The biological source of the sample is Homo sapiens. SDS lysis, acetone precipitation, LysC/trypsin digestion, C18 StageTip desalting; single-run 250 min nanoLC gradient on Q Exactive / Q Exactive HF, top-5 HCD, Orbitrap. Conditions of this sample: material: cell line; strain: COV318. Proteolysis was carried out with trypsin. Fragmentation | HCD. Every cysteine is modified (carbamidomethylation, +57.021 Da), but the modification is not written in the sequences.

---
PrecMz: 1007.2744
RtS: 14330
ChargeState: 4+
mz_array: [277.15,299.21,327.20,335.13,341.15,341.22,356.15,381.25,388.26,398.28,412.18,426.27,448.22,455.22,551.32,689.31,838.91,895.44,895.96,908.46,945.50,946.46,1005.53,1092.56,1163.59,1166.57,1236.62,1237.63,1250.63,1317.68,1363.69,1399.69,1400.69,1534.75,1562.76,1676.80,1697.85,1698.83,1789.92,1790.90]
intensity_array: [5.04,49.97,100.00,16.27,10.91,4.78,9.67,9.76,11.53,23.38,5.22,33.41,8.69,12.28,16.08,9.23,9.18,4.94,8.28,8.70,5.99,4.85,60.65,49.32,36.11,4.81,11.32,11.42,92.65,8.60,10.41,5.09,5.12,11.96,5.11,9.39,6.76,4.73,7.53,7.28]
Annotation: y_4 388.26; y_5 551.32; y_9 1005.53; y_10 1092.56; y_11 1163.59; y_12 1250.63; y_16 1697.85; b_4 327.20; b_5 426.27; y_3-H2O 299.21; b_22-NH3++ 1237.63; a_5 398.28; int(IY) 277.15; int(YGN) 335.13; int(PQD) 341.15; int(NLL) 341.22; int(PEE) 356.15; int(PQDA) 412.18; int(LYGN) 448.22; int(PEEV) 455.22; int(PEEVYA) 689.31
Matches: {"AVGVVPQDAVLFHNTIYYNLLYGNISASPEEVYAVAK via the M+1 peak": "very likely, 85%"}
Calculated mass: 4024.0622 Da | Backbone bonds with an ion: 9 of 36 | Species: Homo sapiens | Stretches of unproven order: A1-V4, P6-L21, Y22-I25, P29-V32, A34-K37